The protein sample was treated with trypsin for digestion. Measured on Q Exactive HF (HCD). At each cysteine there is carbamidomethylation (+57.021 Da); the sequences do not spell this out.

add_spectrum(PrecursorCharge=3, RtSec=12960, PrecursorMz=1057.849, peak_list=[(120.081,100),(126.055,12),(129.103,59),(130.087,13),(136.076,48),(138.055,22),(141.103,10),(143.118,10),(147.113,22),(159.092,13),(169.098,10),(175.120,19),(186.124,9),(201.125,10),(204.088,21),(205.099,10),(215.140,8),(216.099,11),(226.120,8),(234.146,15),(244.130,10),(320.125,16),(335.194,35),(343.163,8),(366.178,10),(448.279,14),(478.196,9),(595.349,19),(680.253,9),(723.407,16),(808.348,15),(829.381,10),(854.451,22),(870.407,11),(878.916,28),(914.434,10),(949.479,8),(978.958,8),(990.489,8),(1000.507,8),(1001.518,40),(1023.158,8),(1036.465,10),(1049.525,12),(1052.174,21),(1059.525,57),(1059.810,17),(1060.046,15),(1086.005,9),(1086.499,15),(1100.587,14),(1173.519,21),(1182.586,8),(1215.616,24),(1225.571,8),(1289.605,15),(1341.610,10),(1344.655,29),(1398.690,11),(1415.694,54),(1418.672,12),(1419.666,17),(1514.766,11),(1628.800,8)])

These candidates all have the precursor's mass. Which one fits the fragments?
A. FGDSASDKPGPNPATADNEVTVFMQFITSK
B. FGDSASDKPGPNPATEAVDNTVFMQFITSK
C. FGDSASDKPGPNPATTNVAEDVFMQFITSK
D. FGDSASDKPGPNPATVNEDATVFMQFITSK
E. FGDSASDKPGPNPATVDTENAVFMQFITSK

Candidate C: FGDSASDKPGPNPATTNVAEDVFMQFITSK. b and y ion matches: 19 for A, 19 for B, 28 for C, 19 for D and 19 for E.

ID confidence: 0.99
What each peak is:
120.081: immonium F
129.103: y1-H2O+
130.087: y1-NH3+
141.103: internal PA-CO
147.113: y1+
169.098: internal PA
205.099: b2+
215.140: internal IT
216.099: internal TN
234.146: y2+
244.130: internal DK
320.125: b3+
335.194: y3+
366.178: internal PGPN
448.279: y4+
478.196: b5+
595.349: y5+
680.253: b7+
723.407: y6+
808.348: b8+
829.381: b17++
854.451: y7+
870.407: b18-NH3++
878.916: b18++
914.434: b19++
978.958: b20++
1001.518: y8+
1036.465: b21++
1052.174: parent-NH3+++
1086.005: b22++
1086.499: b22++ iso1
1100.587: y9+
1173.519: b12+
1182.586: y22++
1215.616: y10+
1341.610: b14+
1344.655: y11+
1415.694: y12+
1514.766: y13+
1628.800: y14+